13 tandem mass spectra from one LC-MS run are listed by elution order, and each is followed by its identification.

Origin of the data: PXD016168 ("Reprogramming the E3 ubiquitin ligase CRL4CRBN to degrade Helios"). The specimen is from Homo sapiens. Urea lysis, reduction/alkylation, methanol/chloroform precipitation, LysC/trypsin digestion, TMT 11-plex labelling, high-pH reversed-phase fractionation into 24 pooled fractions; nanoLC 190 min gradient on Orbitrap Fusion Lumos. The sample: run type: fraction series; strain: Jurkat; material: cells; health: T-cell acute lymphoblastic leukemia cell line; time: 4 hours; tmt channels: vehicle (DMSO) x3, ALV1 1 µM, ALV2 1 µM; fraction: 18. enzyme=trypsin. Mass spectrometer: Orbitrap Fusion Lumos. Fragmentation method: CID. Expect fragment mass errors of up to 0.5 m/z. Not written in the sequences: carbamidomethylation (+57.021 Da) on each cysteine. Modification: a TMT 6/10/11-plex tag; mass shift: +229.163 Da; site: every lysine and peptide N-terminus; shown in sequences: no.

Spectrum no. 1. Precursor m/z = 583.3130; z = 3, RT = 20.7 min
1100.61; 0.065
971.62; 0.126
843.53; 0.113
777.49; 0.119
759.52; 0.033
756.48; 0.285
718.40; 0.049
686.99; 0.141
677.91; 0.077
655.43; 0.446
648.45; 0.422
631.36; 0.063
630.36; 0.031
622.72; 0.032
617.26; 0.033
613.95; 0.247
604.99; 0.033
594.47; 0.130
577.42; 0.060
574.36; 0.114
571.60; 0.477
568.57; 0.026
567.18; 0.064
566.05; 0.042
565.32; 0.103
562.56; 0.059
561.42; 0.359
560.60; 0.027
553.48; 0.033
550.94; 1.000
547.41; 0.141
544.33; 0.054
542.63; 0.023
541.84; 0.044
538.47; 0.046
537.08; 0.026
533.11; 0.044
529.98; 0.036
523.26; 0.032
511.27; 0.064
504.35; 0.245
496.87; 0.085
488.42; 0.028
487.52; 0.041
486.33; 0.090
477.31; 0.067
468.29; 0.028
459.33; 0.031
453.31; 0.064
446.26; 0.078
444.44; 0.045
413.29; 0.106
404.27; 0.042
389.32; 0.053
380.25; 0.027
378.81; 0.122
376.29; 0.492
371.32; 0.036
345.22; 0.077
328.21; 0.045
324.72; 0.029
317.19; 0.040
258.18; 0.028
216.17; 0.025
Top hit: DGGPVTSQESGQK (confident, 99%)
PTMs: only the fixed ones
Explained intensity: 73%
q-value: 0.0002
Residues whose order the peaks leave open: P4-V5
Matched peaks: 317.19 a1+ | 324.72 y4++ | 345.22 b1+ | 376.29 y1+ | 378.81 b6++ | 389.32 y5++ | 413.29 b7-H2O++ | 453.31 y6++ | 459.33 b3+ | 477.31 b8-H2O++ | 486.33 b8++ or y2-H2O+ | 496.87 y7++ | 504.35 y2+ | 541.84 b9-H2O++ | 547.41 y8++ | 550.94 b9++ | 561.42 y3+ | 562.56 y3+ isotope | 594.47 b10++ | 613.95 b11-H2O++ | 648.45 y4+ | 655.43 b5+ | 677.91 b12-H2O++ | 686.99 b12++ | 756.48 b6+ | 759.52 y5-H2O+ | 777.49 y5+ | 843.53 b7+ | 971.62 b8+ | 1100.61 b9+

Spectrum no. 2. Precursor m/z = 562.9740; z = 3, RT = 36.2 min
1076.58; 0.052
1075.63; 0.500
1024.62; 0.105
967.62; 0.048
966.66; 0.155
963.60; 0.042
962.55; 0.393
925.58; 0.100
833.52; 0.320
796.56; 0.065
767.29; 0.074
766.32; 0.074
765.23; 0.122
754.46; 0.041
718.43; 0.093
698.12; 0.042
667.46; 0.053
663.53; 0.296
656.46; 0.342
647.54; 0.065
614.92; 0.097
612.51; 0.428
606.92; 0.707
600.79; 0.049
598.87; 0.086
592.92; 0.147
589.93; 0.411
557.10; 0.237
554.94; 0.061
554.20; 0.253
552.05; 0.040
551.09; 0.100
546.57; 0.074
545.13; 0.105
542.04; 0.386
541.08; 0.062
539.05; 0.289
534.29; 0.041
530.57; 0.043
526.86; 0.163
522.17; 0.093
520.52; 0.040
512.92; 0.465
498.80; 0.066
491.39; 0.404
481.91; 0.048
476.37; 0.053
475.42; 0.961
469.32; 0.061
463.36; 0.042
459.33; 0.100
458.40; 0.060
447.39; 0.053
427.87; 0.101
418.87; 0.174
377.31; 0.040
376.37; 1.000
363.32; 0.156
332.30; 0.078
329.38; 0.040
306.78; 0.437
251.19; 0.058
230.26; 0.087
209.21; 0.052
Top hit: NDSTADELHVK (confident, 99%)
PTMs: only the fixed ones
Explained intensity: 58%
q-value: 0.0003
Residues whose order the peaks leave open: N1-D2, S3-A5
Matched peaks: 230.26 b2++ | 306.78 y3++ | 363.32 y4++ | 376.37 y1+ | 377.31 y1+ isotope | 418.87 y5-H2O++ | 427.87 y5++ | 458.40 y2-NH3+ | 459.33 b2+ | 475.42 y2+ | 481.91 b7++ | 557.10 precursor-H2O+++ | 606.92 b9++ | 612.51 y3+ | 614.92 y9++ | 656.46 b10++ | 663.53 y10-H2O++ | 718.43 b5+ | 833.52 b6+ | 962.55 b7+ | 963.60 b7+ isotope | 1075.63 b8+ | 1076.58 b8+ isotope

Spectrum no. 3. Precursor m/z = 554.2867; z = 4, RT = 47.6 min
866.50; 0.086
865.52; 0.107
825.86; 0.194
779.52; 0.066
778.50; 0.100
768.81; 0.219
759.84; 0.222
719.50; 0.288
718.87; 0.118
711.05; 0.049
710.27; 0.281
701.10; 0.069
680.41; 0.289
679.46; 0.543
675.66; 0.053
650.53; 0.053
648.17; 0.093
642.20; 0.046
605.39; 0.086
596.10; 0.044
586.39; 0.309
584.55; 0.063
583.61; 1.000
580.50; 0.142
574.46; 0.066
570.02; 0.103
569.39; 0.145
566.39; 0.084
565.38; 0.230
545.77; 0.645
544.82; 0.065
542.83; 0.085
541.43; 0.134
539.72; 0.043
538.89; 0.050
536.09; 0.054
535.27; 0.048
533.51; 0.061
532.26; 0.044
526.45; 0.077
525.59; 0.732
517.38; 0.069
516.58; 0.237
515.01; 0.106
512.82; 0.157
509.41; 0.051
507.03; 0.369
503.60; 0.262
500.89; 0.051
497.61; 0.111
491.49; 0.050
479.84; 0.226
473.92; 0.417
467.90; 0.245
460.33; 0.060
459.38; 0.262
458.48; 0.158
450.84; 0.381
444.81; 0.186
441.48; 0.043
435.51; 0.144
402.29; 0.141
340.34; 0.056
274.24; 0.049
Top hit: NDGYVHIHPSSVNYQVR (confident, 99%)
PTMs: only the fixed ones
Explained intensity: 48%
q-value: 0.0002
Residues whose order the peaks leave open: N1-D2, G3-H6, P9-S10, S11-N13, V16-R17
Matched peaks: 274.24 y2+ | 402.29 y3+ | 450.84 b10+++ | 458.48 b6++ | 459.38 b2+ | 460.33 b2+ isotope | 479.84 y12+++ or b11+++ | 512.82 y13+++ or b12+++ | 515.01 b7++ | 525.59 y9++ | 565.38 y4+ | 566.39 y4+ isotope | 583.61 b8++ | 586.39 y15+++ | 650.53 y11++ | 675.66 b10++ | 679.46 y5+ or b4+ | 718.87 y12++ or b11++ | 768.81 y13++ or b12++ | 778.50 y6+ or b5+ | 825.86 b13++ | 865.52 y7+

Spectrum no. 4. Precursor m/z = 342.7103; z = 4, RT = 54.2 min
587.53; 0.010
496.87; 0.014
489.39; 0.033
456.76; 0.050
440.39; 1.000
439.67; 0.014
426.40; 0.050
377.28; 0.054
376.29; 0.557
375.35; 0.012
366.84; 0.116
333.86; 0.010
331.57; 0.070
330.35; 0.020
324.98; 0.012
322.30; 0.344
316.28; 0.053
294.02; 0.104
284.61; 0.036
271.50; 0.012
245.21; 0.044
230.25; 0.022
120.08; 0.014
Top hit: HLHDFLK (fairly confident, 90%)
PTMs: only the fixed ones
Explained intensity: 70%
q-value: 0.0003
Residues whose order the peaks leave open: H1-D4
Matched peaks: 294.02 b5+++ | 366.84 b4++ | 376.29 y1+ | 377.28 y1+ isotope | 440.39 b5++ | 489.39 y2+

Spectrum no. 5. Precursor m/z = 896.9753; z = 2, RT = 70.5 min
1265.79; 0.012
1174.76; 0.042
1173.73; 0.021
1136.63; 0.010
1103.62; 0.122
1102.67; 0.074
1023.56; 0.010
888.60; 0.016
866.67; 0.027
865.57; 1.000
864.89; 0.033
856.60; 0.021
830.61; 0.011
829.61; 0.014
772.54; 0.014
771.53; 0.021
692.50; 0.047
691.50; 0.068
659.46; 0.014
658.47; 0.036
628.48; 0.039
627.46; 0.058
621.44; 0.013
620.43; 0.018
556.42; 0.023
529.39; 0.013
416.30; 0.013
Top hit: GEIEIESDAPM(ox)K (fairly confident, 90%)
PTMs: oxidation on M11
Explained intensity: 16%
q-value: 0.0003
Residues whose order the peaks leave open: G1-E2, E6-D8, P10-K12
Matched peaks: 416.30 b2+ | 529.39 b3+ | 620.43 y3+ | 658.47 b4+ | 659.46 b4+ isotope | 691.50 y4+ | 771.53 b5+ | 772.54 b5+ isotope | 1102.67 b8+ | 1173.73 b9+

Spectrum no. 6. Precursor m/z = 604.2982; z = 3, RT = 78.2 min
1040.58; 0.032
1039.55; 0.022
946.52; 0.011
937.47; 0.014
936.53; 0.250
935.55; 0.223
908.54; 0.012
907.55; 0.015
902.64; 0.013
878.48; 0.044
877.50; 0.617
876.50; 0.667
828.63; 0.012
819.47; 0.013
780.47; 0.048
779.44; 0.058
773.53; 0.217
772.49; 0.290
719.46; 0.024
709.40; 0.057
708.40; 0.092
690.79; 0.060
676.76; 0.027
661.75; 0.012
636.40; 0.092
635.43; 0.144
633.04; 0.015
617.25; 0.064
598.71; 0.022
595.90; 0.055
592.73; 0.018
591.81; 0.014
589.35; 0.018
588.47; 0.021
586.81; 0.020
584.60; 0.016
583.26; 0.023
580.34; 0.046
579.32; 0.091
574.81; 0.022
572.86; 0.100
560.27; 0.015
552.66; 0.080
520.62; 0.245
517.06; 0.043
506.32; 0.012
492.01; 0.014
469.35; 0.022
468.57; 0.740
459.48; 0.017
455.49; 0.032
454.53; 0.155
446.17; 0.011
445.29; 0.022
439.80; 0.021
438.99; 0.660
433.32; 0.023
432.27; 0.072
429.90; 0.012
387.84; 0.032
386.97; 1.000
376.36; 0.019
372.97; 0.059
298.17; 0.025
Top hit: LYEHYPAEFPCR (confident, 99%)
PTMs: only the fixed ones
Explained intensity: 64%
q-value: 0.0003
Residues whose order the peaks leave open: L1-E3, P10-R12
Matched peaks: 386.97 b4++ | 432.27 y3+ | 433.32 y3+ isotope | 438.99 y7++ | 468.57 b5++ | 517.06 b6++ | 520.62 y8++ | 579.32 y4+ | 580.34 y4+ isotope | 635.43 b3+ | 708.40 y5+ | 772.49 b4+ | 779.44 y6+ | 876.50 y7+ | 935.55 b5+ | 1039.55 y8+

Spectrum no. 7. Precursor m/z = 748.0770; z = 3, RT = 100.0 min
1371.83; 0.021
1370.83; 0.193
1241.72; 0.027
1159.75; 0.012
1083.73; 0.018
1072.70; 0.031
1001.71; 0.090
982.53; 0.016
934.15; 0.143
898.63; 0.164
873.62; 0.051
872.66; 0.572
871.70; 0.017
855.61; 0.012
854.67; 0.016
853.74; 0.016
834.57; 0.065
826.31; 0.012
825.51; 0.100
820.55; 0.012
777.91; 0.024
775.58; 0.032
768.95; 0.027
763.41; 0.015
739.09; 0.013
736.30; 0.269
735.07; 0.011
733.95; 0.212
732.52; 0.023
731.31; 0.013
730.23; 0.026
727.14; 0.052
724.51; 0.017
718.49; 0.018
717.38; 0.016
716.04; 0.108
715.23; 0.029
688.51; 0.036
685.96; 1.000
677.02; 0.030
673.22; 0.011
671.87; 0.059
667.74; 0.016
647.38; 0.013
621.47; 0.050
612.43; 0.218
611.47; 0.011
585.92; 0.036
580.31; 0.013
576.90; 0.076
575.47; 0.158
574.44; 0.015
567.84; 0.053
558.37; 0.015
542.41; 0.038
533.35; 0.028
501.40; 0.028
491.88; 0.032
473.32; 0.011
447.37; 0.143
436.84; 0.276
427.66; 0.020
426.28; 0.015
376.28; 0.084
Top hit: MHILEETSAEPSLQAK (confident, 99%)
PTMs: only the fixed ones
Explained intensity: 75%
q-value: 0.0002
Residues whose order the peaks leave open: M1-E6
Matched peaks: 376.28 y1+ | 436.84 y6++ | 447.37 y2+ | 491.88 b6++ | 501.40 y7++ | 542.41 b7++ | 575.47 y3+ | 576.90 b8-H2O++ | 585.92 b8++ | 612.43 b9-H2O++ | 621.47 b9++ | 677.02 b10-H2O++ | 685.96 b10++ | 688.51 y4+ | 768.95 b12-H2O++ | 775.58 y5+ | 777.91 b12++ | 825.51 b13-H2O++ or a5+ | 834.57 b13++ | 872.66 y6+ | 873.62 y6+ isotope | 898.63 b14++ | 934.15 b15++ | 1001.71 y7+ | 1072.70 y8+ | 1159.75 y9+ | 1241.72 b9+ | 1370.83 b10+

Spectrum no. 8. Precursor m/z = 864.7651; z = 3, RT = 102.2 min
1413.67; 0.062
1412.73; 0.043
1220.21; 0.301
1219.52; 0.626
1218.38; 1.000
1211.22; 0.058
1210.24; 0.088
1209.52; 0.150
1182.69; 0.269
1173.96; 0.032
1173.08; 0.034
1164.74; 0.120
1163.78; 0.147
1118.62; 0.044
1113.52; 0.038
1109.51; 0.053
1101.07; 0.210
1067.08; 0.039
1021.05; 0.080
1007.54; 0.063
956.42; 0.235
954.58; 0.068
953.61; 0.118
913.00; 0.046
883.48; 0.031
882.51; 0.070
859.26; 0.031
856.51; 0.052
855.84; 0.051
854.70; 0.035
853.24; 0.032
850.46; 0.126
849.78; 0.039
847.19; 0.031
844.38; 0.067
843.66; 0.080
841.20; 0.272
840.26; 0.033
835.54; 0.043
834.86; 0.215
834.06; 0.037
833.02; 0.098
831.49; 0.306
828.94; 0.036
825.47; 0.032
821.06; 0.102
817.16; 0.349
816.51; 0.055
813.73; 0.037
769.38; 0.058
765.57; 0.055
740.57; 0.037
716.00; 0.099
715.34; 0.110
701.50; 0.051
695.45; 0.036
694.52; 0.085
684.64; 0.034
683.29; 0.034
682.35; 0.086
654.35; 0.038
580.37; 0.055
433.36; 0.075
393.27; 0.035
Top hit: YCESLACCRPLSTANFGK (confident, 99%)
PTMs: only the fixed ones
Explained intensity: 22%
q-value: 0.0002
Residues whose order the peaks leave open: C2-E3, A6-C7, C8-R9, P10-L11, S12-T13, G17-K18
Matched peaks: 393.27 b1+ | 433.36 y2+ | 580.37 y3+ | 654.35 a3+ | 682.35 b3+ | 683.29 b3+ isotope | 694.52 y4+ | 695.45 y4+ isotope | 715.34 b9++ | 740.57 y11++ | 765.57 y5+ | 769.38 b4+ | 882.51 b5+ | 883.48 b5+ isotope | 953.61 y7+ | 954.58 y7+ isotope | 956.42 y15++ | 1113.52 b7+ | 1163.78 y9+ | 1164.74 y9+ isotope | 1412.73 b9-NH3+

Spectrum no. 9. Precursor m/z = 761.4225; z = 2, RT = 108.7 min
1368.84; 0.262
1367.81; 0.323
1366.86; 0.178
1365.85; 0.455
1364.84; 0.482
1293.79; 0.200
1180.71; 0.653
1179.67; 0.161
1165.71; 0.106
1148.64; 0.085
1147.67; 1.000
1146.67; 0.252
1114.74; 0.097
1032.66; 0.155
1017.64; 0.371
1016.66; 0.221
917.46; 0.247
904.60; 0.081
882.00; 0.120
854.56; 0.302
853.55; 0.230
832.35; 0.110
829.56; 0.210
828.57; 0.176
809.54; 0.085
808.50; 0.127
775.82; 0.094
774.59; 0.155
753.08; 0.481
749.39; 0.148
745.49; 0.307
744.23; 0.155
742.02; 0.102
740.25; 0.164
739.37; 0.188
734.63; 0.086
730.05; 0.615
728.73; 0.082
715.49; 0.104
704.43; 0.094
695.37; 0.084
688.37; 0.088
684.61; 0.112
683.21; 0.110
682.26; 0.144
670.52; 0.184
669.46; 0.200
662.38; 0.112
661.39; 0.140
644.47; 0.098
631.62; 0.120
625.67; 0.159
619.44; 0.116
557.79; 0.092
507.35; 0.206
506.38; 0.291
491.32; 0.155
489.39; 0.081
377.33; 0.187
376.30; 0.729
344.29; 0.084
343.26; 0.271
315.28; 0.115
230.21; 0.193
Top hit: LYYSFQDK (confident, 99%)
PTMs: only the fixed ones
Explained intensity: 22%
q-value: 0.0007
Residues whose order the peaks leave open: S4-F5
Matched peaks: 315.28 a1+ | 343.26 b1+ | 376.30 y1+ | 377.33 y1+ isotope | 491.32 y2+ | 506.38 b2+ | 619.44 y3+ | 669.46 b3+ | 853.55 y5+ | 1016.66 y6+ | 1146.67 b7+ | 1179.67 y7+

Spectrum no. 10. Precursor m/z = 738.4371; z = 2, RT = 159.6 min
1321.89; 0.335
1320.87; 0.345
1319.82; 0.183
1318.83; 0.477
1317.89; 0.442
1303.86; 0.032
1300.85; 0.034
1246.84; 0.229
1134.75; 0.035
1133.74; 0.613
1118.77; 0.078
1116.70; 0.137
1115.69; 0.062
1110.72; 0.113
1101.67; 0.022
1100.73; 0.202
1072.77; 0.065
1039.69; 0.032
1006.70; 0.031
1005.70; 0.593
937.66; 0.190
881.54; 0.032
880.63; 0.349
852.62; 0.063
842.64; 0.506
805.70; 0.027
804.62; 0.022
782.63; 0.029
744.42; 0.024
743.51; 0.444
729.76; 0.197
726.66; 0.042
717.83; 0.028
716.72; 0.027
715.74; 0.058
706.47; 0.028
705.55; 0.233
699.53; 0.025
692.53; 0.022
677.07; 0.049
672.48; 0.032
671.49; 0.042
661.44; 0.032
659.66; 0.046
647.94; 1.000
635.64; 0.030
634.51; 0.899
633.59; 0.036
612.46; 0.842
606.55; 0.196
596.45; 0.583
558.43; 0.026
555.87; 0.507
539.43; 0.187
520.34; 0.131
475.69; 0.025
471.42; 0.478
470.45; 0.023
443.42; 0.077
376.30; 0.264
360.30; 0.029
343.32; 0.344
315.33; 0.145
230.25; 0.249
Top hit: LQYVFGYK (confident, 99%)
PTMs: only the fixed ones
Explained intensity: 55%
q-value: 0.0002
Residues whose order the peaks leave open: none
Matched peaks: 315.33 a1+ | 343.32 b1+ | 376.30 y1+ | 443.42 a2+ | 471.42 b2+ | 539.43 y2+ | 596.45 y3+ | 606.55 a3+ | 634.51 b3+ | 635.64 b3+ isotope | 705.55 a4+ | 729.76 precursor-H2O++ | 743.51 y4+ | 744.42 y4+ isotope | 842.64 y5+ | 852.62 a5+ | 880.63 b5+ | 881.54 b5+ isotope | 937.66 b6+ | 1005.70 y6+ | 1006.70 y6+ isotope | 1072.77 a7+ | 1100.73 b7+ | 1101.67 b7+ isotope | 1115.69 y7-H2O+ | 1116.70 y7-NH3+ | 1133.74 y7+ | 1134.75 y7+ isotope

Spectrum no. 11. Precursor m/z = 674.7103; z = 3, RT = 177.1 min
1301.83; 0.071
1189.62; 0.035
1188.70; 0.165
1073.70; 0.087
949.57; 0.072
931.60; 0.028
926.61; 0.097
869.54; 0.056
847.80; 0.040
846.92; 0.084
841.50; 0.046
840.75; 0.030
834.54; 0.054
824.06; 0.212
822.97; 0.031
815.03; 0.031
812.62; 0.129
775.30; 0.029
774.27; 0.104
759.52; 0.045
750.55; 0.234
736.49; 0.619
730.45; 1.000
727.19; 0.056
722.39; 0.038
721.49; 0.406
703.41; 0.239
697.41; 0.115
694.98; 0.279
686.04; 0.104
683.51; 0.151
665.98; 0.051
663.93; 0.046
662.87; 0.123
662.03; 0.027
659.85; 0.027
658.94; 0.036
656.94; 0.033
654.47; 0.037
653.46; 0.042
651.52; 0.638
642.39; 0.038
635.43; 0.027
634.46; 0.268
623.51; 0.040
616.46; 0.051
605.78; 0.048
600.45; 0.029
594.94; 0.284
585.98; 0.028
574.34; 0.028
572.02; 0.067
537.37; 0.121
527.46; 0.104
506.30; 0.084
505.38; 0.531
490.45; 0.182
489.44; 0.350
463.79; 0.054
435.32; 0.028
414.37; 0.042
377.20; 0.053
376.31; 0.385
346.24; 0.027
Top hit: LAIGVEGGFDLSEEK (confident, 99%)
PTMs: only the fixed ones
Explained intensity: 61%
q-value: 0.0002
Residues whose order the peaks leave open: L1-A2, G4-V5
Matched peaks: 376.31 y1+ | 377.20 y1+ isotope | 414.37 b2+ | 435.32 b7++ | 505.38 y2+ | 506.30 y2+ isotope | 527.46 b3+ | 537.37 b9++ | 585.98 b10-H2O++ | 594.94 b10++ | 605.78 y9++ | 616.46 y3-H2O+ | 634.46 y3+ | 635.43 y3+ isotope | 642.39 b11-H2O++ | 651.52 b11++ | 683.51 b5+ | 686.04 b12-H2O++ | 694.98 b12++ | 703.41 y4-H2O+ | 721.49 y4+ | 722.39 y4+ isotope | 750.55 b13-H2O++ | 759.52 b13++ | 812.62 b6+ | 815.03 b14-H2O++ | 824.06 b14++ | 834.54 y5+ | 869.54 b7+ | 926.61 b8+ | 931.60 y6-H2O+ | 949.57 y6+ | 1073.70 b9+ | 1188.70 b10+ | 1189.62 b10+ isotope | 1301.83 b11+

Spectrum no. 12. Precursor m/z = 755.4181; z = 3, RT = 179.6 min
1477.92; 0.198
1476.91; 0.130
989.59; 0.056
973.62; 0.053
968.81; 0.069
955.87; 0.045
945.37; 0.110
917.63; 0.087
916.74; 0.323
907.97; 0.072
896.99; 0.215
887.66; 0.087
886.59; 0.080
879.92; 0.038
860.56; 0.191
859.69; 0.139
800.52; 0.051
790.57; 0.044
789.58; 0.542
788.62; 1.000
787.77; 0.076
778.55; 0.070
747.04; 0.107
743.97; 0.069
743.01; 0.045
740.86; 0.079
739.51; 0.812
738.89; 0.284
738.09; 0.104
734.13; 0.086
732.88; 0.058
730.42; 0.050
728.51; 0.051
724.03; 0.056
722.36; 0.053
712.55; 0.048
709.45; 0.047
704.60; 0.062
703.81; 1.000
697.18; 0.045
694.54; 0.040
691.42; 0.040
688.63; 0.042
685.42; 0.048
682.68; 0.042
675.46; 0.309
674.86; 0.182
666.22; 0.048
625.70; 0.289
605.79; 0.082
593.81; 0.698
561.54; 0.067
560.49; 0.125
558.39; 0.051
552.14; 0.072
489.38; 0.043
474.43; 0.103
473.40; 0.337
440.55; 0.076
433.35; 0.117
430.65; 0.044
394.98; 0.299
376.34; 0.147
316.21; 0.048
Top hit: GSALSQLSFEVGAPMSPK (confident, 99%)
PTMs: only the fixed ones
Explained intensity: 57%
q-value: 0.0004
Residues whose order the peaks leave open: S2-L4, S5-L7, F9-E10
Matched peaks: 376.34 y1+ | 394.98 y5++ | 473.40 y2+ | 474.43 y2+ isotope | 552.14 b9-H2O++ | 558.39 b4+ | 560.49 y3+ | 625.70 b10++ | 674.86 b11++ | 691.42 y4+ | 694.54 b12-H2O++ | 703.81 b12++ | 738.89 b13++ | 778.55 b14-H2O++ | 787.77 b14++ | 788.62 y5+ | 789.58 y5+ isotope | 859.69 y6+ | 886.59 b7+ | 887.66 b16-H2O++ | 916.74 y7+ | 917.63 y7+ isotope | 945.37 b17++ | 973.62 b8+ | 989.59 y17++ | 1476.91 b13+

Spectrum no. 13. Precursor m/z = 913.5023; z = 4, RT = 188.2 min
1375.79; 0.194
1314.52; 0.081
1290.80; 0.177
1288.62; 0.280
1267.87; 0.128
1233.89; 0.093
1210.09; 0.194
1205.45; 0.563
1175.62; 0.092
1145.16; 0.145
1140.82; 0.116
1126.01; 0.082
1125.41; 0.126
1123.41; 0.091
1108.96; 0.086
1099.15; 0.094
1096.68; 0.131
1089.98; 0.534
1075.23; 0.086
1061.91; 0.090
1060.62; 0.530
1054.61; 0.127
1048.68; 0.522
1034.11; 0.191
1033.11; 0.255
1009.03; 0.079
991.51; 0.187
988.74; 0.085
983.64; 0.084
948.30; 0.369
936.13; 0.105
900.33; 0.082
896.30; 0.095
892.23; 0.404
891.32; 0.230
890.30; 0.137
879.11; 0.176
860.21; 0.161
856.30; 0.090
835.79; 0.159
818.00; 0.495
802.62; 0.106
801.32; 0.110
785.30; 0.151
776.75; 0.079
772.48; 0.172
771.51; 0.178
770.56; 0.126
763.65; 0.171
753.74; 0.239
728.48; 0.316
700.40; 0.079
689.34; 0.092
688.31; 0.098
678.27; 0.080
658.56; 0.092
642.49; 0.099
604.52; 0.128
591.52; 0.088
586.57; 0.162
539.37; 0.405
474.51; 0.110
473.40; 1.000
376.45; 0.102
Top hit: LEGLTDEFEELEFLSTINVGLTSIANLPK (fairly confident, 90%)
PTMs: only the fixed ones
Explained intensity: 43%
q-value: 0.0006
Residues whose order the peaks leave open: L1-L4, T5-E12, F13-L14, N18-V19, L21-I24
Matched peaks: 376.45 y1+ | 473.40 y2+ | 474.51 y2+ isotope | 586.57 y3+ | 642.49 b4+ | 700.40 y4+ | 728.48 y12++ | 771.51 y5+ | 785.30 y13++ | 818.00 b12++ | 835.79 y14++ | 879.11 y15++ | 948.30 b14++ | 991.51 b15++ | 1009.03 y17++ | 1033.11 b16-H2O++ | 1054.61 y8-H2O+ | 1089.98 b17-H2O++ | 1205.45 b19++ | 1233.89 b20++